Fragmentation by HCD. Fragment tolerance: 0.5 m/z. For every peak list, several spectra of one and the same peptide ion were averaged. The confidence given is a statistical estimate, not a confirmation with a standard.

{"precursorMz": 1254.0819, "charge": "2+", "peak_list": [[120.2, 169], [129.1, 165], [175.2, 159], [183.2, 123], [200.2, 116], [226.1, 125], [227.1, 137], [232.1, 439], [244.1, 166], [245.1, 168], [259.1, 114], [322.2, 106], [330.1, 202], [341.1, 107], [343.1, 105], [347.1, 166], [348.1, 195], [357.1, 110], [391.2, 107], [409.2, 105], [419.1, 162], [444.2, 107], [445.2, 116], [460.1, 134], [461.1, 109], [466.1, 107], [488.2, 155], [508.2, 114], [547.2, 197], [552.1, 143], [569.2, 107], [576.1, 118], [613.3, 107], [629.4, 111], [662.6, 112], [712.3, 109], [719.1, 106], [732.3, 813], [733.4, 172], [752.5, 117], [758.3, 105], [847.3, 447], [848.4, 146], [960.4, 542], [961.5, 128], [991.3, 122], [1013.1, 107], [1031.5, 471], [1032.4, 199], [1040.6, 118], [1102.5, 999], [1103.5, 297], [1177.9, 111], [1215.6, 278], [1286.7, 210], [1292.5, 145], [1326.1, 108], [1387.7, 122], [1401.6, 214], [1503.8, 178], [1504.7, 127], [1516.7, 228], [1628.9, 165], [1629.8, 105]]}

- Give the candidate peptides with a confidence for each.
  VTM(ox)ASQDELDDAIAALDGQSLDGR
Reliability: 0.99
Alternative assignments: n/a

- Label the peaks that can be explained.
  175.2 = y1, 232.1 = y2, 347.1 = y3, 460.1 = y4, 547.2 = y5, 732.3 = y7, 847.3 = y8, 960.4 = y9, 1031.5 = y10, 1102.5 = y11, 1215.6 = y12, 1286.7 = y13, 1401.6 = y14, 1516.7 = y15, 348.1 = b3, 419.1 = b4, 991.3 = b9, 1292.5 = b12, 183.2 = b2-H2O, 488.2 = b5-H2O, 391.2 = a4, 330.1 = b3-H2O or y3-NH3, 733.4 = y7 13C, 848.4 = y8 13C, 961.5 = y9 13C, 1032.4 = y10 13C, 1103.5 = y11 13C